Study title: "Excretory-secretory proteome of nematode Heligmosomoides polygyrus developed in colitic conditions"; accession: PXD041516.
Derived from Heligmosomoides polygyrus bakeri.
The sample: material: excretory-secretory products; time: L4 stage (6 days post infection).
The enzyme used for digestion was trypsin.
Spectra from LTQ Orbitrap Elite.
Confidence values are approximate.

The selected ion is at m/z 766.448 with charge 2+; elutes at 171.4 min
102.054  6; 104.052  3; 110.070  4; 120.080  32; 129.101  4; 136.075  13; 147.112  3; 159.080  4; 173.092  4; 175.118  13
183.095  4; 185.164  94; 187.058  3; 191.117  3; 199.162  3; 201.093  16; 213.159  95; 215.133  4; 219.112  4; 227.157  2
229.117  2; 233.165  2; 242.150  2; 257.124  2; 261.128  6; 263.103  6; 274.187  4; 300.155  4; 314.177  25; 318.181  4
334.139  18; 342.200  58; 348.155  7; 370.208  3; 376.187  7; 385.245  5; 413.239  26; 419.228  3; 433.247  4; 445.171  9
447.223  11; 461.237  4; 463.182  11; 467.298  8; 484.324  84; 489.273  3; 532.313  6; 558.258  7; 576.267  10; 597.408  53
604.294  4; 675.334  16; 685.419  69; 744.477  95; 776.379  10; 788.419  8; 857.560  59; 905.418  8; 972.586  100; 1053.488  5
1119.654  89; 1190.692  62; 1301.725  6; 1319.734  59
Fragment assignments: y1 +R = 175.118; y2 +V = 274.187; y4 +PI = 484.324; y5 +L = 597.408; y6 +F = 744.477; y7 +L = 857.560; y8 +D = 972.586; y9 +F = 1119.654; y10 +A = 1190.692; y11 +E = 1319.734; b2 +VL = 213.159; b3 +E = 342.200; b4 +A = 413.239; b6 +FD = 675.334; b7 +L = 788.419; y4-NH3 = 467.298; y11-H2O = 1301.725; a2 = 185.164; a4 = 385.245; int. AF-CO = 191.117; int. AF = 219.112; int. DL = 229.117; int. FD = 263.103; int. AFD = 334.139; int. EAF = 348.155; int. FDL = 376.187; int. AFDL = 447.223; int. LEAF = 461.237; int. EAFD = 463.182; int. DLFL = 489.273; imm(E) = 102.054; imm(F) = 120.080
Matches:
- VLEAFDLFLPIVR (99%)
Calculated monoisotopic mass: 1530.8810 Da | Matched intensity: 81% | Bonds covered: 10 of 12 | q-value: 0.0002 | Protein: adenosine deaminase (HPBE_LOCUS2855, A0A183F9L2) | Taxon: Heligmosomoides polygyrus